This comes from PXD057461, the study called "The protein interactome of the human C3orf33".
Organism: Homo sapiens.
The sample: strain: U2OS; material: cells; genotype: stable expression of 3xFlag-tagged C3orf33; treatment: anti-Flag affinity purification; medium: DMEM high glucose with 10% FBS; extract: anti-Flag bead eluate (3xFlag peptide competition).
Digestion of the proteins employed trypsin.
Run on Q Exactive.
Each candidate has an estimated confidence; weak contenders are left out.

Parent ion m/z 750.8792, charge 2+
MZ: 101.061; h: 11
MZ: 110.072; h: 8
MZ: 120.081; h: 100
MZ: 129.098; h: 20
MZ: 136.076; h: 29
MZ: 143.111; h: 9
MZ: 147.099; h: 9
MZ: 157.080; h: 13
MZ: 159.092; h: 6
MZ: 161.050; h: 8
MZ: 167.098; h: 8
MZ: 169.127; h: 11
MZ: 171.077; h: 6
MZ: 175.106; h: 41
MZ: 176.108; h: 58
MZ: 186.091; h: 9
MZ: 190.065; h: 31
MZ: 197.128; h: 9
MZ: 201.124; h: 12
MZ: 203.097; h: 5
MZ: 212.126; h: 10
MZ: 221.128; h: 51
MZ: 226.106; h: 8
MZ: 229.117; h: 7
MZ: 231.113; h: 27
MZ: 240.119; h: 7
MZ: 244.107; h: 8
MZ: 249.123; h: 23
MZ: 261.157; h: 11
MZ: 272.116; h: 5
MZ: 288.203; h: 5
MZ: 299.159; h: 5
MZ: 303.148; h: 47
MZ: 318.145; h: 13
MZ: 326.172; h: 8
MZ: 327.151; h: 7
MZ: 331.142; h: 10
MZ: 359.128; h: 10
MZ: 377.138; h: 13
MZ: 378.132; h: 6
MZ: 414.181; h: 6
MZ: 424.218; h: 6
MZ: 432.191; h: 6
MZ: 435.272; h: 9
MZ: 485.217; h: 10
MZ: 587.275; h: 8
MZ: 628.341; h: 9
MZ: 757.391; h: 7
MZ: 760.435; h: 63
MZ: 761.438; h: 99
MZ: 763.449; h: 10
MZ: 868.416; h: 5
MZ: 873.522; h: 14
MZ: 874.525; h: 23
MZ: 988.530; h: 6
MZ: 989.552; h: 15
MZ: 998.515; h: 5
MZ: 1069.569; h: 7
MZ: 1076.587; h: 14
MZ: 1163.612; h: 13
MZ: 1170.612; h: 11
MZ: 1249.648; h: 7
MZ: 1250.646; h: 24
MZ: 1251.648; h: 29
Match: [Carbamidomethyl]-C[Carbamidomethyl]LTALQGLYYNK (0.65) / another sequence or form (0.35)
Precursor neutral mass: 1499.744 Da
Peaks accounted for:
136.076,immonium Y
190.065,a1
261.157,y2
303.148,a2
331.142,b2
414.181,b3-H2O
424.218,y3
432.191,b3
485.217,b4-H2O
587.275,y4
757.391,y6
868.416,y7-NH3
998.515,y8
1069.569,y9
1170.612,y10